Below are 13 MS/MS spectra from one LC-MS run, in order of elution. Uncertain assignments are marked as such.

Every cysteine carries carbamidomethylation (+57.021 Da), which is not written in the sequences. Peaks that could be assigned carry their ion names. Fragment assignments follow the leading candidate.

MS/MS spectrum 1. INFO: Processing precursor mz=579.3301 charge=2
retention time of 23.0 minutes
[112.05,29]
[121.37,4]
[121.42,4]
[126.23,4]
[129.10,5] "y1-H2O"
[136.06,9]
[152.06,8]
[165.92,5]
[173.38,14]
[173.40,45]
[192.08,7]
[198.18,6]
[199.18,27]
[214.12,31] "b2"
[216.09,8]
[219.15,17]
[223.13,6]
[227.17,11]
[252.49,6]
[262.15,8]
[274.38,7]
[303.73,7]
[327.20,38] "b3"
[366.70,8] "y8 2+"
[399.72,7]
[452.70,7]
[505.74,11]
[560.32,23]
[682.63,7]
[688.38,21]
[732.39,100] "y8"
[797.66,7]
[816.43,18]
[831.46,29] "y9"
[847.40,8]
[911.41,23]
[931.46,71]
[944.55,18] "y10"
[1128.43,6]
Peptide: VNIVPTSTGAAK - 75%

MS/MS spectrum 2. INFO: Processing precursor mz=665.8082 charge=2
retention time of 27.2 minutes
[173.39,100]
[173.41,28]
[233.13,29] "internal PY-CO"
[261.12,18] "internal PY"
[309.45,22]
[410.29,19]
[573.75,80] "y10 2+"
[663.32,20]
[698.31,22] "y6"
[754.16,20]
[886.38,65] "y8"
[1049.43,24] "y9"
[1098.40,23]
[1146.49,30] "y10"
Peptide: IAPYGMDTYGSR - 90%

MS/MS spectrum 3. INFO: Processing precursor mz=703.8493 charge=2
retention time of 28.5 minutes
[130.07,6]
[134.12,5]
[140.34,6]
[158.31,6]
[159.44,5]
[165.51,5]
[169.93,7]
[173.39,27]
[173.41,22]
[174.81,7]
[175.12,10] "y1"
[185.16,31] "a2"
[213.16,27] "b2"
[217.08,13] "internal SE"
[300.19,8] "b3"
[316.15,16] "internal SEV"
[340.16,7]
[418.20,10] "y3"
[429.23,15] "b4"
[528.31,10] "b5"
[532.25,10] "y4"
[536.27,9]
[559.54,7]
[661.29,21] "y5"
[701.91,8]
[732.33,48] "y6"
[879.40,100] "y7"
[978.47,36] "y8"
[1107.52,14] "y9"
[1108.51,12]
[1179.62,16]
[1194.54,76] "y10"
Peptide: VLSEVFAENQDR - 99%

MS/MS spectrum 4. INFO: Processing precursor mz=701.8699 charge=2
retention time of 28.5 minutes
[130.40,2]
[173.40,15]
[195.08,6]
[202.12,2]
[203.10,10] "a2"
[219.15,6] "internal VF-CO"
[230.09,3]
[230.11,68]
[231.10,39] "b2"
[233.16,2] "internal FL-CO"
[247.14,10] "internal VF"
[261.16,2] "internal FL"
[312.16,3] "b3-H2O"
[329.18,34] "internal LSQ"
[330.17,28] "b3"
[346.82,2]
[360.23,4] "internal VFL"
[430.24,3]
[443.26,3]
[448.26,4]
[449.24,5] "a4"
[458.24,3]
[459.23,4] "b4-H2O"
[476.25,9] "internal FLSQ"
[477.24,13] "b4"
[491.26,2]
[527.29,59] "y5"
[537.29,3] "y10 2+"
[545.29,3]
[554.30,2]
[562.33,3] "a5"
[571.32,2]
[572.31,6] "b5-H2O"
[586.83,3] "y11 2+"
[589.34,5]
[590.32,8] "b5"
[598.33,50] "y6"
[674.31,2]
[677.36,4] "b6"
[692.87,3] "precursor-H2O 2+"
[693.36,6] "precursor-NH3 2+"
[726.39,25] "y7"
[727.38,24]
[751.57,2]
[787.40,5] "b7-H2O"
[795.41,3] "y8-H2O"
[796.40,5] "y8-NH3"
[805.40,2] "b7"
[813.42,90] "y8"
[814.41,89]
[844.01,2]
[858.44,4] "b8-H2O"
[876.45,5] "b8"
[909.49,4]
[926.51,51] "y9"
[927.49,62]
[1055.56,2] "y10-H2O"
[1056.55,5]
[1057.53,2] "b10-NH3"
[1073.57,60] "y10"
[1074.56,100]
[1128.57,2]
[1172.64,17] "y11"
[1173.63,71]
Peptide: TQ[Deamidated]VFLSQAPTGPR - 98%

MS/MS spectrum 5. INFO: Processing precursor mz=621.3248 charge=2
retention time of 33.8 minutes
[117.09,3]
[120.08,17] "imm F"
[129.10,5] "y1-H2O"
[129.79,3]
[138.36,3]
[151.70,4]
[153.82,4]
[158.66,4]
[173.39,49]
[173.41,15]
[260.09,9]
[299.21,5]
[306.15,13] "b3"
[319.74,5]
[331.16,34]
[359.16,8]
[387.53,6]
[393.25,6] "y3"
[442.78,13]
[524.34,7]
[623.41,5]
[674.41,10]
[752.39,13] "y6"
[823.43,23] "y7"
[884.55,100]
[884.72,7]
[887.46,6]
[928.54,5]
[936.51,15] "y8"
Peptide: TGFLATEQ[Deamidated]FVK - 85%

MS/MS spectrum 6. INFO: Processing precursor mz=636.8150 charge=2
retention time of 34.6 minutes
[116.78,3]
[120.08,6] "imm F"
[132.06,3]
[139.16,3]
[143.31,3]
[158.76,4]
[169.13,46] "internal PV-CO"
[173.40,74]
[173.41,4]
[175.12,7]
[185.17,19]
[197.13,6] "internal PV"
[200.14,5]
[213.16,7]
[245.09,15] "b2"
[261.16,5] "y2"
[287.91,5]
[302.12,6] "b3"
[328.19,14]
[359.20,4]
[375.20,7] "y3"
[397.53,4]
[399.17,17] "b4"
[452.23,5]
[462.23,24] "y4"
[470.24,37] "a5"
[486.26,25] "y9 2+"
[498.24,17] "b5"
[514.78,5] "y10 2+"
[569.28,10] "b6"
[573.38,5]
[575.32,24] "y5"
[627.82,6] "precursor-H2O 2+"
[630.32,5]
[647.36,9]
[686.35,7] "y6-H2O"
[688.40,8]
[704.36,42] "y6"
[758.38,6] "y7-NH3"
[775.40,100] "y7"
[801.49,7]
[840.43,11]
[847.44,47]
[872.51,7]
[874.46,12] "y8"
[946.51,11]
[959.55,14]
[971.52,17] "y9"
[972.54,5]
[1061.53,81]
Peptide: FN[Ammonia-loss]GPVAELSNNK - 75%

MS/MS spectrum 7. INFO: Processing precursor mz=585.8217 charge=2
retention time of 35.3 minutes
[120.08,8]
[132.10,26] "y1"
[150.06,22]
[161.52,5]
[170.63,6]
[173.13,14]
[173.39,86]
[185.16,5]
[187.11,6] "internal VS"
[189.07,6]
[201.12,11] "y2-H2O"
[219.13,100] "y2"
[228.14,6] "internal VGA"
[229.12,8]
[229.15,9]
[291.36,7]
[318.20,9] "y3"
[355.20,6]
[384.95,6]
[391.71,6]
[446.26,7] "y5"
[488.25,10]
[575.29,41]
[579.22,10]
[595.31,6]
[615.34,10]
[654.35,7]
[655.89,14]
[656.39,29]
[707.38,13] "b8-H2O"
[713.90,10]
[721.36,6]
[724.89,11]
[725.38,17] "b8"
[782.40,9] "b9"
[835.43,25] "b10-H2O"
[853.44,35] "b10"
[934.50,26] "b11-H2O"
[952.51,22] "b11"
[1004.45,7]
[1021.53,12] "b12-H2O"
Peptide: LATGPEGVGAVSL - 90%

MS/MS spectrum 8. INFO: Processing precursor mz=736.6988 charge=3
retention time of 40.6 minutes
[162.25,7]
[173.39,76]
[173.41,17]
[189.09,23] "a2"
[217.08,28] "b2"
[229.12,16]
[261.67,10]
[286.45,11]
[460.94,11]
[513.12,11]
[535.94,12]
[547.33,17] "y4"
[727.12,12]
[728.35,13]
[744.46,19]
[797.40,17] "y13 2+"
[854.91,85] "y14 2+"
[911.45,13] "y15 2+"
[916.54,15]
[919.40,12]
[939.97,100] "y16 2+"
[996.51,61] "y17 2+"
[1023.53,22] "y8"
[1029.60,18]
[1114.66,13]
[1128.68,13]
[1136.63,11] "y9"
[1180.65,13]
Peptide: SELGIDEAEQLFQ[Deamidated]AQ[Deamidated]PFKR - 85%

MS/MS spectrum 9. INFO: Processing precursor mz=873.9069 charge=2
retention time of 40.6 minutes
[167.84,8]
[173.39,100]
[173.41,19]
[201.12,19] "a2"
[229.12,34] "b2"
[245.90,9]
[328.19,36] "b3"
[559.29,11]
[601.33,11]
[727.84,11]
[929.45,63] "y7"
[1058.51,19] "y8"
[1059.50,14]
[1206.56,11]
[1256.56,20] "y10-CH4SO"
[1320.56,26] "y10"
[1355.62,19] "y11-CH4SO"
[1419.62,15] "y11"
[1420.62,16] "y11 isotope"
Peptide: DLVVDM[Oxidation]EPFFAQ[Deamidated]YR - 80%

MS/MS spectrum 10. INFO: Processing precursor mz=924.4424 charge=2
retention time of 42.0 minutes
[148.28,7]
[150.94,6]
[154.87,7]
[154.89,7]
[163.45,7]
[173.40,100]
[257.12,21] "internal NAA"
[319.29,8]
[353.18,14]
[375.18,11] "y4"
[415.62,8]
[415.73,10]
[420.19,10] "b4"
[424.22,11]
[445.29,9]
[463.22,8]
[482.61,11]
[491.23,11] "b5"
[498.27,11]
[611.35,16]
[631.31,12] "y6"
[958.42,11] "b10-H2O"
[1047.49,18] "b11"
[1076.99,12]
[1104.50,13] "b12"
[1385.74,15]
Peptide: ASFNAADEGLAGIQQLAGD - 90%

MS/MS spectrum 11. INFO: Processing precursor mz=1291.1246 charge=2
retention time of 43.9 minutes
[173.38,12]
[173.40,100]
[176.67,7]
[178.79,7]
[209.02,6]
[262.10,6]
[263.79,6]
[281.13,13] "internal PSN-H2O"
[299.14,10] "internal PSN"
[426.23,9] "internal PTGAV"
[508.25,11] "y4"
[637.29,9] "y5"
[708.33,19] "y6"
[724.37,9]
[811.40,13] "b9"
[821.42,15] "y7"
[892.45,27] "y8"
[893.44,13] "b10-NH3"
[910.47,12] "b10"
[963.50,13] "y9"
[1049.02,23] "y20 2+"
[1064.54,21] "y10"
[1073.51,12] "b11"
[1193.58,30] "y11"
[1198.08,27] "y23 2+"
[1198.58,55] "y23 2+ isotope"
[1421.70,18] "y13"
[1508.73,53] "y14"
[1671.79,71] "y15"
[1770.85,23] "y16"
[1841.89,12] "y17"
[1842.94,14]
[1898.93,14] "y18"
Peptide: VSPSNPTGAVYSEVETAAIAEFADR - 99%

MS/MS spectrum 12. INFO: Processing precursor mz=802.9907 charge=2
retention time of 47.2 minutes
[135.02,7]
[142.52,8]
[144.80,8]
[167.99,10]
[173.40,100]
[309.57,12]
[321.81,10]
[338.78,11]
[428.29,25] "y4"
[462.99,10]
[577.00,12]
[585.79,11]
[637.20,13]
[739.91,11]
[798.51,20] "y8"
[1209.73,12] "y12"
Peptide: PINANALLGSILPALK - 60%

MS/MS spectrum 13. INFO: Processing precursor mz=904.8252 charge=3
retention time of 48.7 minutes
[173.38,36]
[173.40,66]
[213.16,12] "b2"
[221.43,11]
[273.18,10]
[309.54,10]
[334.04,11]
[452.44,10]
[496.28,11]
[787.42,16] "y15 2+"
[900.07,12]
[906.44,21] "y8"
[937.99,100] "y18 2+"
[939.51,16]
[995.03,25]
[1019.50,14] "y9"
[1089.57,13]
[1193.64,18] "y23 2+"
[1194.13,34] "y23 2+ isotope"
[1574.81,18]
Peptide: VLNPLSTLPGFPTLTAAIATYEHASK - 60%

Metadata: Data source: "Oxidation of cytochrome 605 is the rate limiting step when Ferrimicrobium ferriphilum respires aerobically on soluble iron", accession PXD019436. This sample is of Ferrimicrobium acidiphilum DSM 19497 origin. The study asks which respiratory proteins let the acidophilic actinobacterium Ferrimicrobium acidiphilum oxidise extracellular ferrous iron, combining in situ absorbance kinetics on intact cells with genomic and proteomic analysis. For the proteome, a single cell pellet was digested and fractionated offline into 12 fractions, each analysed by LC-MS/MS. Experimental condition: run type: fraction series; strain: DSM 19497; material: cells; fraction: basic reverse phase fraction 08. The enzyme used for digestion was trypsin. Instrument and fragmentation method: Orbitrap Fusion, HCD.